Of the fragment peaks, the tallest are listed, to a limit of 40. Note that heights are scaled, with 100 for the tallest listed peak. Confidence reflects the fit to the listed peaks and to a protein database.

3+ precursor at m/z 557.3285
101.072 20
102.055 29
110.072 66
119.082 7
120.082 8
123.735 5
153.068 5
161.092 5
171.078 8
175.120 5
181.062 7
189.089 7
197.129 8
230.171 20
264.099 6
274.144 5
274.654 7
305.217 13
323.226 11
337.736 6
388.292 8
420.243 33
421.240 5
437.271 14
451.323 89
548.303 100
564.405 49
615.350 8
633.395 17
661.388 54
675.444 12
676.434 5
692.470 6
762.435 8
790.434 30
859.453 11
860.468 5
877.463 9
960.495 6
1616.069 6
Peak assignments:
ion	m/z
y1 +K[TMTpro]	451.323
y2 +I	564.405
y3 +Q	692.470
b1 +[TMTpro]-D	420.243
b2 +Q	548.303
b3 +L	661.388
b4 +E	790.434
b5 +S	877.463
y3-NH3	675.444
b5-H2O	859.453
b6-H2O	960.495
a3	633.395
a4	762.435
internal ST-CO	161.092
internal ST-H2O	171.078
internal ST	189.089
imm. Q	101.072
imm. E	102.055
intact tag	305.217
Proposed peptide: [TMTpro]-DQLESTQIK[TMTpro] (secure)
Monoisotopic mass: 1668.9543 Da | Intensity explained: 70% | Backbone bonds with an ion: 8 of 8 | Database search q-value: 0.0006 | From protein: Huntingtin-interacting protein 1 (Hip1, Q8VD75) | Location: 588-596 | Organism: Mus musculus

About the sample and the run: The sample comes from Mus musculus. Sample conditions: material: medial prefrontal cortex. Protease for the digest: trypsin. These spectra were measured on Orbitrap Fusion Lumos.